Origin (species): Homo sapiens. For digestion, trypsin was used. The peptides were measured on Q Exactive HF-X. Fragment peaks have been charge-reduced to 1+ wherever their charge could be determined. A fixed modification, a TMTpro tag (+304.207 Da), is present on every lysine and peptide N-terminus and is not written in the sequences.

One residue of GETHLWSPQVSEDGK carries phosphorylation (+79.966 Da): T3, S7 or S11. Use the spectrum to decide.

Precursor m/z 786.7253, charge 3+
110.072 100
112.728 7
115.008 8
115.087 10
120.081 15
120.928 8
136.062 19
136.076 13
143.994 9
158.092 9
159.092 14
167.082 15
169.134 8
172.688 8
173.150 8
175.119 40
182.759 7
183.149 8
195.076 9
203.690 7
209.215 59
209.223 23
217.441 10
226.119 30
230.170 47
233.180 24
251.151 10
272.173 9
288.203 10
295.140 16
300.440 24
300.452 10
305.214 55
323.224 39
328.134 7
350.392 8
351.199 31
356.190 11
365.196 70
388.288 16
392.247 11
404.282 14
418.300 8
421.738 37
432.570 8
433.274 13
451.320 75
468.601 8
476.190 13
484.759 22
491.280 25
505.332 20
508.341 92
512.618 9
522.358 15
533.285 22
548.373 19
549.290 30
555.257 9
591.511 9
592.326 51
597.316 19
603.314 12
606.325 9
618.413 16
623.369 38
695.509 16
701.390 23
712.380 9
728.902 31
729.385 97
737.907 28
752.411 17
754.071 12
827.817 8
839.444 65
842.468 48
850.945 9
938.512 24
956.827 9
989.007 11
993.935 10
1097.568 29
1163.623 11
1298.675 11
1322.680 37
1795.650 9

Answer: S7 (GETHLWS[Phospho]PQVSEDGK). S7, not T3, is consistent with b4(2+) at 365.196, b3 at 592.326 and b4 at 729.385. Fits S7, not S11: y5 at 839.444, y6 at 938.512 and y8 at 1163.623.

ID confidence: near certain
Peak annotations:
110.072	imm(H)
159.092	imm(W)
226.119	int. PQ
251.151	int. HL
305.214	whole tag
356.190	b4-H2O(2+)
365.196	b4(2+)
421.738	b5(2+)
451.320	y1
491.280	b2
508.341	y2
549.290	b7-H3PO4(2+)
592.326	b3
623.369	y3
701.390	a4
729.385	b4
752.411	y4
754.071	parent-H3PO4(3+)
839.444	y5
842.468	b5
938.512	y6
1097.568	b7-H3PO4
1163.623	y8
1322.680	b9-H3PO4